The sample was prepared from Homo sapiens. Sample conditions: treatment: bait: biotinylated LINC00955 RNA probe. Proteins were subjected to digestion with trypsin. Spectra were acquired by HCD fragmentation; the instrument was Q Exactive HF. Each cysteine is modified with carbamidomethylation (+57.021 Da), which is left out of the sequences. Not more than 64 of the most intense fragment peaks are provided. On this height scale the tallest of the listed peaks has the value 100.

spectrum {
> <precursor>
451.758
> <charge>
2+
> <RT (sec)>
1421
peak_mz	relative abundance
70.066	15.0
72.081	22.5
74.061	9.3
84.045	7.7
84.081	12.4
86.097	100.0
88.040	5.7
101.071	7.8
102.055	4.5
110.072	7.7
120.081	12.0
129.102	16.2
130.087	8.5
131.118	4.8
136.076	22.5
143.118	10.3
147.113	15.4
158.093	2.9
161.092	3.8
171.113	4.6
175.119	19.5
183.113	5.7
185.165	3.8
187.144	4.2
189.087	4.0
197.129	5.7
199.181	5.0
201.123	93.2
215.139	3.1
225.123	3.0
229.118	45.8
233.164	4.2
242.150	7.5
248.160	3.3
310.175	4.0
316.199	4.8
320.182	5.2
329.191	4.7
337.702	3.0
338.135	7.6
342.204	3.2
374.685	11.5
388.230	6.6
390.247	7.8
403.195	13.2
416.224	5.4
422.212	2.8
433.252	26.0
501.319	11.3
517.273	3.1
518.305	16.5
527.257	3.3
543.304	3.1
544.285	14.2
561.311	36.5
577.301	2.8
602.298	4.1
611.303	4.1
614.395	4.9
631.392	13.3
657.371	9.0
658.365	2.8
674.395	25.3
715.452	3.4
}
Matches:
- DLLQSK[Carbamyl]R	fairly confident
Modified residues: carbamylation on K6 | Formula: C37H67N13O13 | Calculated monoisotopic mass: 901.4981 Da | Share of listed intensity explained: 55% | Bonds covered: 4 of 6 | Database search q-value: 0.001 | Protein's organism: Homo sapiens | Observed mass: 901.501 Da | Stretches of unproven order: D1-L2, S5-K6
Fragment ions:
- Imm-Q-NH3, 84.045
- Imm-L/I, 86.097
- a1+, 88.040
- Imm-Q, 101.071
- y1-NH3+, 158.093
- y1+, 175.119
- a2+, 201.123
- b2+, 229.118
- int. LQ, 242.150
- y2-NH3+, 329.191
- y5++, 337.702
- b3+, 342.204
- y3-NH3+, 416.224
- y3+, 433.252
- y4-H2O+, 543.304
- y4-NH3+, 544.285
- y4+, 561.311
- y5-NH3+, 657.371
- y5+, 674.395